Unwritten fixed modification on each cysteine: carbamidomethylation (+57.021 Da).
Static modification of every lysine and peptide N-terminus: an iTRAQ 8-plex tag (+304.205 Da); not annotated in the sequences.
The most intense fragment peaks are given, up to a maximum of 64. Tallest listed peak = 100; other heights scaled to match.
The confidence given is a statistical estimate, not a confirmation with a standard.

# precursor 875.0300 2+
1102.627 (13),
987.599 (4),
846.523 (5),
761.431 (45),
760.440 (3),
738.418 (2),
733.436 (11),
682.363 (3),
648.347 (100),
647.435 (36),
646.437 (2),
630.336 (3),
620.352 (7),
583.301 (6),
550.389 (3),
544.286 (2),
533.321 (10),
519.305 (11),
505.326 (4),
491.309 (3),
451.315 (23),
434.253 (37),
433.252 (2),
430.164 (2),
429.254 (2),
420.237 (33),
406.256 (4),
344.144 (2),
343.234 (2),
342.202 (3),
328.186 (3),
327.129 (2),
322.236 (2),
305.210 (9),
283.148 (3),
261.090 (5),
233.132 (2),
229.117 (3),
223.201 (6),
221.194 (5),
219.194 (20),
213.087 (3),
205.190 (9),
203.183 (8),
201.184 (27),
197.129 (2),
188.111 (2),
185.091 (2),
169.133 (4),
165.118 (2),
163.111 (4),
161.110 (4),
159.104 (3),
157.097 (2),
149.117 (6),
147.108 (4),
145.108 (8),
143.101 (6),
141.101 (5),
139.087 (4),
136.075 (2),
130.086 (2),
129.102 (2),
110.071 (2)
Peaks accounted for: y(1) +K at 451.315 | y(2) +V at 550.389 | y(3) +P at 647.435 | b(1) +E at 434.253 | b(2) +V at 533.321 | b(3) +D at 648.347 | b(4) +L at 761.431 | b(6) +LI at 987.599 | b(7) +D at 1102.627 | b(3)-H2O at 630.336 | a(1) at 406.256 | a(2) at 505.326 | a(3) at 620.352 | a(4) at 733.436 | int. PV-CO at 169.133 | int. DP-CO at 185.091 | int. PV at 197.129 | int. DP at 213.087 | int. DL at 229.117 | int. VDL at 328.186 | int. DLL at 342.202 | cleaved tag at 305.210
Candidate: EVDLLIDPVK
Probability correct: 0.99
PTMs: only the fixed ones; Protein: Aminopeptidase (PHATRDRAFT_29758, B7G824); Protein positions: 299-308; Observed mass: 1748.045 Da

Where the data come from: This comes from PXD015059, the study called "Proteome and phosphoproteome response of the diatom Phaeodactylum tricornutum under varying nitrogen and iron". The sample was taken from Phaeodactylum tricornutum. Recorded for this sample: material: cells. Digest: trypsin. MS used: LTQ Orbitrap Velos.